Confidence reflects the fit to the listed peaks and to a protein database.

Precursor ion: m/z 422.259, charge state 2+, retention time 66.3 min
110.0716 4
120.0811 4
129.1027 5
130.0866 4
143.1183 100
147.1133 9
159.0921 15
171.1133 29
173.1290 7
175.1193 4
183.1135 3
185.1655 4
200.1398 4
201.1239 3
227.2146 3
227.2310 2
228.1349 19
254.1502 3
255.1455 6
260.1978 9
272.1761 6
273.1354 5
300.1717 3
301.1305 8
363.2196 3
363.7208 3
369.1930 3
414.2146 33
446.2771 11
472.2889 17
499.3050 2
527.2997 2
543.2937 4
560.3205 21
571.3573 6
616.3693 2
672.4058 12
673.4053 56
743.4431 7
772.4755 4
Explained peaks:
  129.1027 y1-H2O
  130.0866 y1-NH3
  143.1183 a2
  147.1133 y1
  159.0921 Imm-W
  171.1133 b2
  200.1398 internal IN-CO
  228.1349 internal IN
  260.1978 y2
  272.1761 internal WI-CO
  273.1354 internal NW-CO
  300.1717 internal WI
  301.1305 internal NW
  414.2146 internal INW
  446.2771 y3
  527.2997 internal INWI
  543.2937 y4-NH3
  560.3205 y4
  673.4053 y5
  772.4755 y6
Best hit: AVINWIK [99%]
Modifications: none | Calculated mass: 842.5014 Da | Matched intensity: 78% | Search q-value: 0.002 | Protein's organism: Danio rerio

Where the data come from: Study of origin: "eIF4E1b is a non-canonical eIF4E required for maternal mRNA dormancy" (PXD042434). The material is from Danio rerio. The digestion used trypsin. Ion dissociation was performed by HCD.